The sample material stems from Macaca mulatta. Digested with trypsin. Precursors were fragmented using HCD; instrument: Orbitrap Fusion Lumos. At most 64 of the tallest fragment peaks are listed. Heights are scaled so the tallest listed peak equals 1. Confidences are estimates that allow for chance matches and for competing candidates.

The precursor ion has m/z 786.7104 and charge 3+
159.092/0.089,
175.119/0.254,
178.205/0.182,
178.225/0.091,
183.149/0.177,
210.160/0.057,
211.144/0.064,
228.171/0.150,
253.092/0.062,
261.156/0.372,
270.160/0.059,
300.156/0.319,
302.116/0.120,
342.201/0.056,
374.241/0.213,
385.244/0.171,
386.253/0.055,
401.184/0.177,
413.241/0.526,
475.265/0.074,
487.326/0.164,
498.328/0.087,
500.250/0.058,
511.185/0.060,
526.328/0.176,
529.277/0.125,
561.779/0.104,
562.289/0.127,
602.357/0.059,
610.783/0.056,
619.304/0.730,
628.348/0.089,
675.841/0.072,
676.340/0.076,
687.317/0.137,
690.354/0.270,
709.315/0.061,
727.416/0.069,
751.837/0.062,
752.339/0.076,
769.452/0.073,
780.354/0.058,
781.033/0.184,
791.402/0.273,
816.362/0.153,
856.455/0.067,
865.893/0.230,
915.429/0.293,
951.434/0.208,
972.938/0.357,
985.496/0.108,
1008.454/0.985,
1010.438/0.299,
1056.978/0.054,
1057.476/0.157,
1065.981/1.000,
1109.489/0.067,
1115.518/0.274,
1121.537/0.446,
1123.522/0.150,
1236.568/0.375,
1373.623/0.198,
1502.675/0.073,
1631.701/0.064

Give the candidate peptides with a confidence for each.
KVWDVVEEHDIGC[Carbamidomethyl]TAGSGKDR
Est. probability: 99%
Not ruled out: none found

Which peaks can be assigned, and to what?
y_1 (175.119), y_4 (475.265), y_5 (562.289), y_7 (690.354), y_8 (791.402), y_9 (951.434), y_10 (1008.454), y_11 (1121.537), y_12 (1236.568), y_13 (1373.623), y_13 2+ (687.317), y_14 (1502.675), y_14 2+ (751.837), y_15 (1631.701), y_15 2+ (816.362), y_16 2+ (865.893), y_17 2+ (915.429), y_18 2+ (972.938), y_19 2+ (1065.981), y_20 2+ (1115.518), b_2 (228.171), b_4 (529.277), b_5 (628.348), b_6 (727.416), b_7 (856.455), b_8 (985.496), b_9 2+ (561.779), b_11 2+ (675.841), y_19-H2O 2+ (1056.978), y_19-NH3 2+ (1057.476), b_2-H2O (210.160), b_2-NH3 (211.144), b_10-NH3 2+ (610.783), a_3 (386.253), precursor-NH3 3+ (781.033), int. HD (253.092), int. WD (302.116), int. VWD (401.184), int. VWDV (500.250), imm(W) (159.092), b_11 2+ iso1 (676.340), y_14 2+ iso1 (752.339)

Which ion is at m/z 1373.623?
m/z 1373.623 is labelled y_13, which refers to the last 13 residues (HDIGCTAGSGKDR), charge 1+.

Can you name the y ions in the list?
y1, y4, y5, y7, y8, y9, y10, y11, y12, y13, y14, y15, y16, y17, y18, y19 and y20.

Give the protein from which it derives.
Complement C3 (LOC714514, A0A5F7ZKP5), residues 705 to 725.

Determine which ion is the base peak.
m/z: 1065.981 | Ion: y_19 2+ | Description: the last 19 residues (WDVVEEHDIGCTAGSGKDR), charge 2+